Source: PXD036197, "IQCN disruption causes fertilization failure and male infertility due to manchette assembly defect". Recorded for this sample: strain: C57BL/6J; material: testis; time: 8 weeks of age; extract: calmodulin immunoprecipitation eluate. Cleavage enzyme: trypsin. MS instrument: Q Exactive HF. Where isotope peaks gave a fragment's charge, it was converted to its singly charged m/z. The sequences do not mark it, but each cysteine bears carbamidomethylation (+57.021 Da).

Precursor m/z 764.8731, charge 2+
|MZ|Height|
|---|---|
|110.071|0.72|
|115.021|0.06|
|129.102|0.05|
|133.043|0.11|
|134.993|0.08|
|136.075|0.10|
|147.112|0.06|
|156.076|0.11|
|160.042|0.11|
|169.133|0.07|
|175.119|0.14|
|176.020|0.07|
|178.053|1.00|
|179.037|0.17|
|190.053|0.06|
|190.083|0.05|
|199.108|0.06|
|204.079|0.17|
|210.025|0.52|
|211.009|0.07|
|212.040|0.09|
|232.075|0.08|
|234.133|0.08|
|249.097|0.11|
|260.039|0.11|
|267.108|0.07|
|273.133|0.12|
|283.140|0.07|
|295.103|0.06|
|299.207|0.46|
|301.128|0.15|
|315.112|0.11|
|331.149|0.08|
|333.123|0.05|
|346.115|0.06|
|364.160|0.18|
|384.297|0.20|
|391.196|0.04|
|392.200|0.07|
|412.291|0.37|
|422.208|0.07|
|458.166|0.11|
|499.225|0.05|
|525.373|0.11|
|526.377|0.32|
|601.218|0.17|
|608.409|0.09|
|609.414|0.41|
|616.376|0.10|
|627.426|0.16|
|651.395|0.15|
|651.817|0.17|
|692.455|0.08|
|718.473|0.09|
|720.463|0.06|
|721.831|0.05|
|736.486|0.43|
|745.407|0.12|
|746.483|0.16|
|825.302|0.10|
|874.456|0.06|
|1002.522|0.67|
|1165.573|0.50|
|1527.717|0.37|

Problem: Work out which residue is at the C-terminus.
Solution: Arginine, written R.

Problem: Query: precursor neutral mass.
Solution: 1527.732 Da [(m/z − 1.00728) × 2].

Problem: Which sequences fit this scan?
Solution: PEHYGAEEGVATLR (confidence 99%)

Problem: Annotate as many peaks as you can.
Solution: 175.119 -> y1 | 616.376 -> y6 | 745.407 -> y7 | 874.456 -> y8 | 1002.522 -> y10 | 1165.573 -> y11 | 651.817 -> y12 2+ | 364.160 -> b3 | 199.108 -> a2 | 110.071 -> H immonium | 136.075 -> Y immonium